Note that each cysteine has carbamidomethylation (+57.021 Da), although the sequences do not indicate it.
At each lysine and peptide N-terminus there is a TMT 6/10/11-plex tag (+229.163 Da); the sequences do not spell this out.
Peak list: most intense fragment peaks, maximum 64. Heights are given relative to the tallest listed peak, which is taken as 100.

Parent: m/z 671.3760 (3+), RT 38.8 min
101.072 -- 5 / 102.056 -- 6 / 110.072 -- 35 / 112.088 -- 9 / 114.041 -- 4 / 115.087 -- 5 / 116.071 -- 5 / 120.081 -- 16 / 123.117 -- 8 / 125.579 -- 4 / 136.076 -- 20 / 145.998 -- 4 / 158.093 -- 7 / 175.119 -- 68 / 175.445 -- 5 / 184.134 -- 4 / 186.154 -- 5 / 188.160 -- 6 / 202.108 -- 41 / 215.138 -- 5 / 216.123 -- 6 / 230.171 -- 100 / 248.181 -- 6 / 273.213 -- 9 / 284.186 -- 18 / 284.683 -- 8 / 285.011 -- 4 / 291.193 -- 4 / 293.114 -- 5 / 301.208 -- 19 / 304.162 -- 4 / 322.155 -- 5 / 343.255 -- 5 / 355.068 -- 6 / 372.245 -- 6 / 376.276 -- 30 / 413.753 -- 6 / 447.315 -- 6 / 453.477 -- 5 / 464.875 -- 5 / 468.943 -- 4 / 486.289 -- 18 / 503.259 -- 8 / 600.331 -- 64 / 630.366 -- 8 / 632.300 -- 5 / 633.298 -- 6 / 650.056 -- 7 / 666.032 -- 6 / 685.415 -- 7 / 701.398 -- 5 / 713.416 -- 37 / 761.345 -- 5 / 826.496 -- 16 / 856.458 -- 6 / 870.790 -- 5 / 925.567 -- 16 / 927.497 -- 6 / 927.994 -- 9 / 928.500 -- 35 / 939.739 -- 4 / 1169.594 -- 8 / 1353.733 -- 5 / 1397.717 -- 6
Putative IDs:
#1 AANNLIVLGREEAGAER: very strong
Chemical formula: C82[13C]4H147N26[15N]O28
Monoisotopic mass: 2011.1013 Da
Precursor mass error: +2.4 ppm
Matched intensity: 50%
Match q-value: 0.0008
Source protein: Protein unc-45 homolog B (Unc45b, Q8CGY6)
Position in protein: 158-174
Measured neutral mass: 2011.106 Da
Assigned peaks:
101.072 -- 5 = unknown / 102.056 -- 6 = E immonium / 110.072 -- 35 = unknown / 112.088 -- 9 = R-NH3 immonium / 114.041 -- 4 = unknown / 115.087 -- 5 = unknown / 116.071 -- 5 = unknown / 120.081 -- 16 = unknown / 123.117 -- 8 = unknown / 125.579 -- 4 = unknown / 136.076 -- 20 = unknown / 145.998 -- 4 = unknown / 158.093 -- 7 = y1-NH3+ / 175.119 -- 68 = y1+ / 175.445 -- 5 = unknown / 184.134 -- 4 = unknown / 186.154 -- 5 = unknown / 188.160 -- 6 = unknown / 202.108 -- 41 = unknown / 215.138 -- 5 = unknown / 216.123 -- 6 = unknown / 230.171 -- 100 = cleaved tag / 248.181 -- 6 = unknown / 273.213 -- 9 = a1+ / 284.186 -- 18 = unknown / 284.683 -- 8 = unknown / 285.011 -- 4 = unknown / 291.193 -- 4 = unknown / 293.114 -- 5 = unknown / 301.208 -- 19 = b1+ / 304.162 -- 4 = y2+ / 322.155 -- 5 = unknown / 343.255 -- 5 = unknown / 355.068 -- 6 = unknown / 372.245 -- 6 = b2+ / 376.276 -- 30 = unknown / 413.753 -- 6 = unknown / 447.315 -- 6 = unknown / 453.477 -- 5 = unknown / 464.875 -- 5 = unknown / 468.943 -- 4 = unknown / 486.289 -- 18 = b3+ / 503.259 -- 8 = y5+ / 600.331 -- 64 = b4+ / 630.366 -- 8 = unknown / 632.300 -- 5 = y6+ / 633.298 -- 6 = unknown / 650.056 -- 7 = unknown / 666.032 -- 6 = unknown / 685.415 -- 7 = unknown / 701.398 -- 5 = unknown / 713.416 -- 37 = b5+ / 761.345 -- 5 = y7+ / 826.496 -- 16 = b6+ / 856.458 -- 6 = y16++ / 870.790 -- 5 = unknown / 925.567 -- 16 = b7+ / 927.497 -- 6 = unknown / 927.994 -- 9 = unknown / 928.500 -- 35 = unknown / 939.739 -- 4 = unknown / 1169.594 -- 8 = y11-NH3+ / 1353.733 -- 5 = unknown / 1397.717 -- 6 = unknown

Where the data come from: The sample was sourced from Mus musculus. Experimental condition: strain: C57BL/6 background; material: tibialis anterior muscle; health: mixed: healthy and Duchenne muscular dystrophy models; time: 80 weeks of age; multiplexed genotypes: wild type, mdx, mdx52 (3 mice each); fraction: IEF fraction 72. Enzymatic digestion was performed using trypsin. The peptide ions were fragmented by HCD; the mass spectrometer was Q Exactive.